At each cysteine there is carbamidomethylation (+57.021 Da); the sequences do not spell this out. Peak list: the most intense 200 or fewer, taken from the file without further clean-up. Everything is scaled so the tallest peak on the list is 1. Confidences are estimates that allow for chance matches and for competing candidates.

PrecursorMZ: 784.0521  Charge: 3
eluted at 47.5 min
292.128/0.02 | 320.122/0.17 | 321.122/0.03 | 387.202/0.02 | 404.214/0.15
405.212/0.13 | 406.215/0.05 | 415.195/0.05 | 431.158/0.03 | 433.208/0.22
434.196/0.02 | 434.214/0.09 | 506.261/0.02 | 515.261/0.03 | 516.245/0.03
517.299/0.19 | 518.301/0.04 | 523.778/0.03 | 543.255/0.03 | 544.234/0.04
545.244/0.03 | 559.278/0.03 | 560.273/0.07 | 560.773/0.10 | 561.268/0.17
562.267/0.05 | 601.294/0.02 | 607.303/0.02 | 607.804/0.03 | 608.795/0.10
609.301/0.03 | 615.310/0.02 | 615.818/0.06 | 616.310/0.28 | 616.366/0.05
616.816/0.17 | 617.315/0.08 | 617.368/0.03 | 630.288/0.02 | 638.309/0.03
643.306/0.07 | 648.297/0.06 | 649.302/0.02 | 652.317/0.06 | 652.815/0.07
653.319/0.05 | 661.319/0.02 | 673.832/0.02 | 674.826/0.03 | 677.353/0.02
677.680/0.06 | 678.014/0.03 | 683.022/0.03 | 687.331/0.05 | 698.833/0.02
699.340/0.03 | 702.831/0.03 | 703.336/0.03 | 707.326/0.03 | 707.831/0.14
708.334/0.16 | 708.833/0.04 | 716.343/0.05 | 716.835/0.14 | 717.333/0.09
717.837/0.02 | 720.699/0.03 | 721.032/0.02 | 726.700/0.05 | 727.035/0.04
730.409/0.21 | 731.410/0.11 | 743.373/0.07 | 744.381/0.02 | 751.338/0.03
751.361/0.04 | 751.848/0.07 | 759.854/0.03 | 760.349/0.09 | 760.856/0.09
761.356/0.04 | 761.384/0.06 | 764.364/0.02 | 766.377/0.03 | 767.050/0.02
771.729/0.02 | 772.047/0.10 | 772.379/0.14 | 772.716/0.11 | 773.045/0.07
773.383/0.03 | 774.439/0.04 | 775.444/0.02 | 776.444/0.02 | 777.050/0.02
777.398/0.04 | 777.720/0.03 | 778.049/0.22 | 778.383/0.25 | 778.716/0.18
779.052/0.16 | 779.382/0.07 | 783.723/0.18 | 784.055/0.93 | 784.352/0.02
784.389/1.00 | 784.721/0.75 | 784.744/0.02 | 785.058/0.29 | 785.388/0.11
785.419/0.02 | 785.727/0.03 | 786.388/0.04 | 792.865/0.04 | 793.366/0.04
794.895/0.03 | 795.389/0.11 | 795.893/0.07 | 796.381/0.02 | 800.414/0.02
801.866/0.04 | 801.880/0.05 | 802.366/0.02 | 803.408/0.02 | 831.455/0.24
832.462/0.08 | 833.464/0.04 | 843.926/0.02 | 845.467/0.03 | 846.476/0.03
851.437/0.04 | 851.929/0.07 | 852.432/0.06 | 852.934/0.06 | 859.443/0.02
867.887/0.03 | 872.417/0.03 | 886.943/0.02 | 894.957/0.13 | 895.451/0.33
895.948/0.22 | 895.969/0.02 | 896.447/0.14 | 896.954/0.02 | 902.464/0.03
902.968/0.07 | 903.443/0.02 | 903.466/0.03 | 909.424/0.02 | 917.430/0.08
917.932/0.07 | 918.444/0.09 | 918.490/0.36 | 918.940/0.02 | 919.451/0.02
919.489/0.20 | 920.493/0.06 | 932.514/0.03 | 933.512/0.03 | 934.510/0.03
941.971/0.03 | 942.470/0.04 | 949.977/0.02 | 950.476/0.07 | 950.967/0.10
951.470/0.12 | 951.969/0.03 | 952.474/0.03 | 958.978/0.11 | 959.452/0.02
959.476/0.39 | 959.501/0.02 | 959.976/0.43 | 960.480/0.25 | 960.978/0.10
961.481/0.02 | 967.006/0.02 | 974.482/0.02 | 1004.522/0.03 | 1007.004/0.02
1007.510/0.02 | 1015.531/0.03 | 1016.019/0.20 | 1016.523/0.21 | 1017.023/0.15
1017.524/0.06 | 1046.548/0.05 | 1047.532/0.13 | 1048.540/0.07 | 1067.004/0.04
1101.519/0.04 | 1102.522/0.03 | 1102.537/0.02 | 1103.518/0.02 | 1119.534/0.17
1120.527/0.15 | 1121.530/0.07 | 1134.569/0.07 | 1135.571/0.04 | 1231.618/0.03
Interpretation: N(deam)GFIQSLKDDPSQ(deam)STNVLGEAK
Conf.: 0.98
Molecular formula: C100H160N26O39
Mass error: +0.4 ppm
Matched intensity: 78%
Bond coverage: 17 of 21
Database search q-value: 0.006
Residues the ladder does not order: N1-G2, K8-D9, G19-E20, A21-K22
Assignments: y4 at 404.21; y5 at 517.30; y6 at 616.37; y7 at 730.41; y8 at 831.46; y9 at 918.49; y10 at 1047.53; y11 at 1134.57; y12 at 1231.62; y12++ at 616.31; y13++ at 673.83; y15++ at 795.39; y16++ at 851.93; y17++ at 895.45; y18++ at 959.48; y19++ at 1016.02; y19+++ at 677.68; y20+++ at 726.70; b3 at 320.12; b4 at 433.21; b5 at 561.27; b6 at 648.30; b7 at 761.38; b10 at 1119.53; b10++ at 560.27; b11++ at 608.80; b12++ at 652.32; b13++ at 716.84; b14++ at 760.35; b16++ at 867.89; b17++ at 917.43; b20++ at 1067.00; y10-H2O++ at 515.26; y11-NH3++ at 559.28; y12-H2O++ at 607.30; y12-NH3++ at 607.80; y18-H2O++ at 950.48; y18-NH3++ at 950.97; y19-H2O++ at 1007.00; b4-H2O at 415.20; b5-H2O at 543.26; b5-NH3 at 544.23; b6-H2O at 630.29; b7-H2O at 743.37; b10-H2O at 1101.52; b12-H2O++ at 643.31; b13-H2O++ at 707.83; b14-H2O++ at 751.34; b15-H2O++ at 801.87; a3 at 292.13; a4 at 405.21; p-H2O+++ at 778.05; p+++ at 784.06; b3 isotope at 321.12; a4 isotope at 406.22; b4 isotope at 434.21; y5 isotope at 518.30; b10++ isotope at 560.77; b5 isotope at 562.27; b11++ isotope at 609.30; y12++ isotope at 616.82; y12++ 2nd isotope at 617.32; y6 isotope at 617.37; b6 isotope at 649.30; b12++ isotope at 652.82; b12++ 2nd isotope at 653.32; y19+++ isotope at 678.01; b13-H2O++ isotope at 708.33; b13-H2O++ 2nd isotope at 708.83; b13++ isotope at 717.33; b13++ 2nd isotope at 717.84; y20+++ isotope at 727.04; y7 isotope at 731.41; b7-H2O isotope at 744.38; b14++ isotope at 760.86; b14++ 2nd isotope at 761.36; p-H2O+++ isotope at 778.38; p-H2O+++ 2nd isotope at 778.72; p-H2O+++ 3rd isotope at 779.05; p+++ isotope at 784.39; p+++ 2nd isotope at 784.72; p+++ 3rd isotope at 785.06; y15++ isotope at 795.89; b15-H2O++ isotope at 802.37; y8 isotope at 832.46; y8 2nd isotope at 833.46; y16++ isotope at 852.43; y16++ 2nd isotope at 852.93; y17++ isotope at 895.95; y17++ 2nd isotope at 896.45; y17++ 3rd isotope at 896.95; b17++ isotope at 917.93; y9 isotope at 919.49; y9 2nd isotope at 920.49; y18-NH3++ isotope at 951.47; y18-NH3++ 2nd isotope at 951.97; y18-NH3++ 3rd isotope at 952.47; y18++ isotope at 959.98; y18++ 2nd isotope at 960.48; y18++ 3rd isotope at 960.98; y19-H2O++ isotope at 1007.51; y19++ isotope at 1016.52; y19++ 2nd isotope at 1017.02; y19++ 3rd isotope at 1017.52; y10 isotope at 1048.54; b10-H2O isotope at 1102.52; b10-H2O 2nd isotope at 1103.52; y11 isotope at 1135.57

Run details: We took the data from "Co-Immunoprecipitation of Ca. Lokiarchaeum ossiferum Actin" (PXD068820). The sample analysed here came from Candidatus Lokiarchaeum ossiferum. Sample details: material: formaldehyde-crosslinked cell lysate; treatment: anti-Lokiactin antibody pull-down; extract: immunoprecipitation, on-bead digest. Enzymatic digestion was performed using trypsin. The mass spectrometer used for acquisition was timsTOF HT.